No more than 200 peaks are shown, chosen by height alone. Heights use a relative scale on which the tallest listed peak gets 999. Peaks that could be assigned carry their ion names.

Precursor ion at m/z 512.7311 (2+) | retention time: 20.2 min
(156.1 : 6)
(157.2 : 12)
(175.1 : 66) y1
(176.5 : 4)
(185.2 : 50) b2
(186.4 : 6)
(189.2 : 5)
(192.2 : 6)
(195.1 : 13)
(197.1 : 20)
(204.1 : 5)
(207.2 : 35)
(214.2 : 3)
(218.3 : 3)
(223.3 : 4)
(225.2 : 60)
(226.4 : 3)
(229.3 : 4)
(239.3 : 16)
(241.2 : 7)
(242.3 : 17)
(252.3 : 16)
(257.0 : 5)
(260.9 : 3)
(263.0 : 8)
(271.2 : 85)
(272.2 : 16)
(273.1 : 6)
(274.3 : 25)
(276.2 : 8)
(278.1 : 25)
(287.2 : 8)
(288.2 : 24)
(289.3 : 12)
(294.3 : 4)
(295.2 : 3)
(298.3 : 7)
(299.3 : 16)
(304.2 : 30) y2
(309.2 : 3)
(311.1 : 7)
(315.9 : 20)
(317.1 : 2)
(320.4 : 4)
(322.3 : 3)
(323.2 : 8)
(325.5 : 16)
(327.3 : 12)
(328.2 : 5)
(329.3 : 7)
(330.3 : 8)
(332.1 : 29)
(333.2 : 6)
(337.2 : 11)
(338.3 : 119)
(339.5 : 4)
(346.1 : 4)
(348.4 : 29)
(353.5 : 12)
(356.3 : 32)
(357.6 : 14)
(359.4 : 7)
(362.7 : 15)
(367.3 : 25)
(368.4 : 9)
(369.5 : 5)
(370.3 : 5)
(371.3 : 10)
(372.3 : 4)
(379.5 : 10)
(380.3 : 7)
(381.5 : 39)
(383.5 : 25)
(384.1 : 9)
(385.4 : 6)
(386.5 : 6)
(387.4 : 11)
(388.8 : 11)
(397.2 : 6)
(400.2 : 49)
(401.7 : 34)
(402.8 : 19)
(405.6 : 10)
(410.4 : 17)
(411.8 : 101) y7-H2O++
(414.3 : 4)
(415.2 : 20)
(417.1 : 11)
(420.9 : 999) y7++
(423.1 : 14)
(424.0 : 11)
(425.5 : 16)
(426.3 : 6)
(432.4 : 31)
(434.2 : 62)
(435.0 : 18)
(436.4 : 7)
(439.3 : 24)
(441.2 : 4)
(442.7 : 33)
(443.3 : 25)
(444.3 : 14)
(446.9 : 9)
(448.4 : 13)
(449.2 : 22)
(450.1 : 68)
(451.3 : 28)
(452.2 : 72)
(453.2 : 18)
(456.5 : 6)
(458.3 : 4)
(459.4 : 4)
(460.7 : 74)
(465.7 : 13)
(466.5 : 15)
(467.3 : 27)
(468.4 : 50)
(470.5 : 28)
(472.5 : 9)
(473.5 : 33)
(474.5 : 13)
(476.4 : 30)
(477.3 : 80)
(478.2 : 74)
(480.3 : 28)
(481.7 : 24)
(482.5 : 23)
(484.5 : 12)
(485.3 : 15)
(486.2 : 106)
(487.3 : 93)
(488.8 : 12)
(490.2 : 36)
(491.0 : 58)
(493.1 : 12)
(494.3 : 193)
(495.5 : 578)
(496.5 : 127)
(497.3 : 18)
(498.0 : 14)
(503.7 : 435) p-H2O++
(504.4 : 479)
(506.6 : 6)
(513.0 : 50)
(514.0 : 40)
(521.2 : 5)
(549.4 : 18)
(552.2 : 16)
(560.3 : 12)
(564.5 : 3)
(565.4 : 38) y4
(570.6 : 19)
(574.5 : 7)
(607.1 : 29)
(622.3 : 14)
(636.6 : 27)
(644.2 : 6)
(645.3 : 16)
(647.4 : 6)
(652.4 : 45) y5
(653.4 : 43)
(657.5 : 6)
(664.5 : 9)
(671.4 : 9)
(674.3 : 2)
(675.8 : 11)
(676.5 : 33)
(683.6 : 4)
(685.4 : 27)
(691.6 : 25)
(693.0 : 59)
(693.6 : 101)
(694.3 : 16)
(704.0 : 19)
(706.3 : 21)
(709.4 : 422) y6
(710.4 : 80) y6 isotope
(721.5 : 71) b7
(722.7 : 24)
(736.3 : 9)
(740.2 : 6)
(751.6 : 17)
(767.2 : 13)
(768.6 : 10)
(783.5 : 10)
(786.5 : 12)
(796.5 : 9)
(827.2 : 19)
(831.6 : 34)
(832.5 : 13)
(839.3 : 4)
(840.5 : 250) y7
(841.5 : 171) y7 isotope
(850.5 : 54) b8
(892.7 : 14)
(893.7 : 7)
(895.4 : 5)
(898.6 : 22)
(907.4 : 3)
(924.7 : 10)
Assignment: ALMGSNM[+15.9949]Q[+0.9840]R - 75%; ALMGSN[+0.9840]M[+15.9949]QR - 20%
Measured neutral mass: 1023.448 Da

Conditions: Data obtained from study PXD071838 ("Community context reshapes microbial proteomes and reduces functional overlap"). The peptides come from proteins digested with trypsin. Frag. method: CID. Fragment m/z values are accurate only to about 0.5.